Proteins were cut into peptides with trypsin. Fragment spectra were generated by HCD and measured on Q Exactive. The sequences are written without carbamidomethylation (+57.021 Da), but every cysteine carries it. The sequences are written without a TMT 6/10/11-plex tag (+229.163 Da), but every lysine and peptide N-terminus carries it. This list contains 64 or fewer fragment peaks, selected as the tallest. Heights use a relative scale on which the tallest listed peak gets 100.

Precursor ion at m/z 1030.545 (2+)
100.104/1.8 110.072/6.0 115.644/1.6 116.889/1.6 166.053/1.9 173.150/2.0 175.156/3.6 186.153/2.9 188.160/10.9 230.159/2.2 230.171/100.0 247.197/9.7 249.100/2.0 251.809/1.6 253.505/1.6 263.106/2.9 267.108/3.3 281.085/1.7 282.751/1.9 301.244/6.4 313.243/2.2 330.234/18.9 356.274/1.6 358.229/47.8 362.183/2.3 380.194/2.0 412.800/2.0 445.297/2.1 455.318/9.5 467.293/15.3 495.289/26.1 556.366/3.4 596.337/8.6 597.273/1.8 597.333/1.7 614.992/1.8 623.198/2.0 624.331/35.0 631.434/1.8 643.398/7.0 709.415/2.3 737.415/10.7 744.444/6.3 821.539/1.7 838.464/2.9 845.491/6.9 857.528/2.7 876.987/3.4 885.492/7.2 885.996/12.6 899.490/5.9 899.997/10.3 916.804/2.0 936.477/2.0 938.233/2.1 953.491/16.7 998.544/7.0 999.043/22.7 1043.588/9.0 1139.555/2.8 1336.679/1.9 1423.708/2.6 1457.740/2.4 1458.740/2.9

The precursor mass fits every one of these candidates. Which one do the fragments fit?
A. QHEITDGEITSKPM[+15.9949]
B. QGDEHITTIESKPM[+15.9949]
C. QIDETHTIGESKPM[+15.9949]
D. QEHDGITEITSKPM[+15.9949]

(A)

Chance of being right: 85%
Close rivals: QHEITDGEITSKP[+15.9949]M, probability 15%
Fragment annotation (top candidate): {"y1": 166.053, "y2": 263.106, "b1": 358.229, "b2": 495.289, "b3": 624.331, "b4": 737.415, "b5": 838.464, "b6": 953.491, "b8": 1139.555, "b12(2+)": 899.490, "y3-CH4SO": 556.366, "y4-CH4SO": 643.398, "y5-CH4SO": 744.444, "y6-CH4SO": 857.528, "y8-CH4SO": 1043.588, "a1": 330.234, "a2": 467.293, "a3": 596.337, "a4": 709.415, "p-CH4SO(2+)": 998.544, "internal-HE-H2O": 249.100, "internal-HE": 267.108, "internal-HEI-H2O": 362.183, "internal-HEI": 380.194, "internal-SK": 445.297, "internal-KP": 455.318, "H immonium": 110.072, "intact tag": 230.171, "b12(2+) 13C": 899.997}